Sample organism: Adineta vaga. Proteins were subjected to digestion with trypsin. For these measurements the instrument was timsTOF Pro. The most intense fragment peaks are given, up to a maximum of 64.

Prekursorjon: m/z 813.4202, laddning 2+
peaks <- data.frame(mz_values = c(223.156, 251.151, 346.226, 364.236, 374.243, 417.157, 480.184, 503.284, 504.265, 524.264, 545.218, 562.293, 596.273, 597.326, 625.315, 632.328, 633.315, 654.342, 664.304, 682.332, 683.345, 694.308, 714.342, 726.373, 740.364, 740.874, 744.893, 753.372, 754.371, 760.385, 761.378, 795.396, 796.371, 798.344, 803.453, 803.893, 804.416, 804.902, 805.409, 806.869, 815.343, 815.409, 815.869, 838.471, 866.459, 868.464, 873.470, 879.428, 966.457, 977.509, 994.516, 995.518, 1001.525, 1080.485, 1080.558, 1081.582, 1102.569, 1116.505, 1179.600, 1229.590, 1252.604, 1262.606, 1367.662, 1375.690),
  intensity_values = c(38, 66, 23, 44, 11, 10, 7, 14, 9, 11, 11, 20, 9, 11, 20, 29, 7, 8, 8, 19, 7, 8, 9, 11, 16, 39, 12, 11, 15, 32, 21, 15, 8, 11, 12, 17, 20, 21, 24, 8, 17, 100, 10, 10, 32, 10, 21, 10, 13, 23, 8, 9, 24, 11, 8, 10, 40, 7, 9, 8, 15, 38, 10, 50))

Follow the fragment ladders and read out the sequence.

Precursor m/z = 813.4202, charge = 2+, neutral mass = 1624.826 Da.

Here is the y series, read from the C-terminus and starting from water plus a proton (19.018):
y? 374.243: +355.225 = an open gap
y? 503.284: +129.041 = E
y? 632.328: +129.044 = E
y? 760.385: +128.057 = Q
y? 873.470: +113.085 = L/I
y? 1001.525: +128.055 = possibly Q, or A + G
y? 1102.569: +101.044 = T
y? 1262.606: +160.037 = C(+57.02)
y? 1375.690: +113.084 = L/I
Going from the last y ion to the whole peptide (MH+): 250.14 = possibly H + L/I

Stepping through the b ions from the N-terminus, beginning from a proton (1.007):
b2 251.151: +250.144 = possibly H + L/I
b3 364.236: +113.085 = L/I
b4 524.264: +160.028 = C(+57.02)
b5 625.315: +101.051 = T
b6 682.332: +57.017 = G
b7 753.372: +71.040 = A
b8 866.459: +113.087 = L/I
b9 994.516: +128.057 = Q
b11 1252.604: +258.088 = tentatively E + E
How far from the last b ion to MH+ minus water? 355.22 = an open gap

Combined: <250.144>LC(cam)TGALQEE<355.225>. These steps give only the mass of each gap. Any L could be I.

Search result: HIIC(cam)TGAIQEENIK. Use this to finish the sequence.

- HI: calculated 250.143, observed 250.144
- NIK: calculated 355.222, observed 355.225
Whole peptide: calculated 1624.824 Da, measured 1624.826.

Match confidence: almost certain
What each peak is: 374.243 is y3; 503.284 is y4; 632.328 is y5; 760.385 is y6; 873.470 is y7; 1001.525 is y9; 1102.569 is y10; 1262.606 is y11; 1375.690 is y12; 744.893 is y13++; 251.151 is b2; 364.236 is b3; 524.264 is b4; 625.315 is b5; 682.332 is b6; 753.372 is b7; 866.459 is b8; 994.516 is b9; 1252.604 is b11; 740.364 is b13++; 346.226 is b3-H2O; 223.156 is a2; 654.342 is a6; 804.416 is p-H2O++; 804.902 is p-NH3++; 805.409 is p-NH3++ iso1; 995.518 is b9 iso1